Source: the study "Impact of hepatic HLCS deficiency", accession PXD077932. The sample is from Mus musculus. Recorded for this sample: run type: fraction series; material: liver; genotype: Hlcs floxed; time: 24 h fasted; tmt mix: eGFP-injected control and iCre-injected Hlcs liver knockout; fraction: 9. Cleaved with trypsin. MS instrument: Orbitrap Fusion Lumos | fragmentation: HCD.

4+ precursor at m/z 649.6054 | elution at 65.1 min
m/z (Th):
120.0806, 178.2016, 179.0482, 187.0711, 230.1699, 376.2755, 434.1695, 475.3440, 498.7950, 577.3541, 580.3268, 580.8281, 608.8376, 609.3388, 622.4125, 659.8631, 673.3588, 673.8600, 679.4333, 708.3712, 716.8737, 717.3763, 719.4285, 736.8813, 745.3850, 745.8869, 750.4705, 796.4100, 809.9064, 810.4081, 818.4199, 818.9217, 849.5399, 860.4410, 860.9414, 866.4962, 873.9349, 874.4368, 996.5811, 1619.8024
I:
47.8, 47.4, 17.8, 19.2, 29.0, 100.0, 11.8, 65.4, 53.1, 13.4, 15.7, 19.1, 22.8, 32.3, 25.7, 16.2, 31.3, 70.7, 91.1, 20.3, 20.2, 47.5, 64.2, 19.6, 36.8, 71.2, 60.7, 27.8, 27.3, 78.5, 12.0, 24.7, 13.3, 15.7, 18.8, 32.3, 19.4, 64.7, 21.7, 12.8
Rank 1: [+229.1629]-RPWLVDYGESGEQVAGFVK[+229.1629]
Posterior probability: 99%
Molecular formula: C114[13C]8H185N27[15N]2O33 | Calculated mass: 2594.3899 Da | Precursor mass error: +1.0 ppm | Explained intensity: 52% | Cleavages seen: 13 of 18 | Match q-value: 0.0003 | Protein: Lysosomal protective protein (Ctsa, P16675) | Location: 418-436
Annotation: 120.0806 immonium F; 187.0711 int GE; 230.1699 tag ion; 376.2755 y1; 475.3440 y2; 498.7950 b6^2; 580.3268 b7^2; 580.8281 b7^2+i; 608.8376 b8^2; 609.3388 b8^2+i; 622.4125 y3; 673.3588 b9^2; 679.4333 y4; 716.8737 b10^2; 745.3850 b11^2; 750.4705 y5; 809.9064 b12^2; 849.5399 y6; 873.9349 b13^2; 996.5811 b6